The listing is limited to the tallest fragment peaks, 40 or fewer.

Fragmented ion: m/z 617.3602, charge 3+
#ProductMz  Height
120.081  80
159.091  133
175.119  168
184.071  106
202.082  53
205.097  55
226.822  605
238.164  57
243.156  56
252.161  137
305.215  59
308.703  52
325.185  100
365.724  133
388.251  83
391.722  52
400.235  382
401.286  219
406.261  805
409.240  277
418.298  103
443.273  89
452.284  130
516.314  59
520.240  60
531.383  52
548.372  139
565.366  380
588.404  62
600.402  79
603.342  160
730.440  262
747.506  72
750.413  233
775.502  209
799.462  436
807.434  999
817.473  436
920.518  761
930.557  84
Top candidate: [TMTpro]-TPLNSIIGFSDILR (confidence 0.99)
Modifications: a TMTpro tag on the N-terminus
Elemental formula: C78[13C]7H141N19[15N]2O24
Monoisotopic mass: 1849.0634 Da
Error: -2.5 ppm
Explained intensity: 61%
Bonds covered: 10 of 13
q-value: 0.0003
Taxon: Bdellovibrio bacteriovorus
Neutral mass: 1849.059 Da
Residues whose order the peaks leave open: P2-N4
Explained peaks:
  120.081 imm F
  175.119 y1
  184.071 int. NS-H2O
  202.082 int. NS
  205.097 int. GF
  305.215 intact tag
  325.185 int. PLN
  401.286 y3
  406.261 b1
  516.314 y4
  588.404 a3
  603.342 y5
  730.440 b4
  750.413 y6
  799.462 b5-H2O
  807.434 y7
  817.473 b5
  920.518 y8
  930.557 b6

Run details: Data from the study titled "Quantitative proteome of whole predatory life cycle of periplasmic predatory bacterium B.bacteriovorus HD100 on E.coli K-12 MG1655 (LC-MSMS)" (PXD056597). The sample is from Bdellovibrio bacteriovorus HD100. Sample conditions: strain: HD100 and K-12 MG1655; material: cell pellet; genotype: wild type; medium: Ca/HEPES buffer. Proteolysis was carried out with trypsin. The peptides were measured on Orbitrap Fusion Lumos.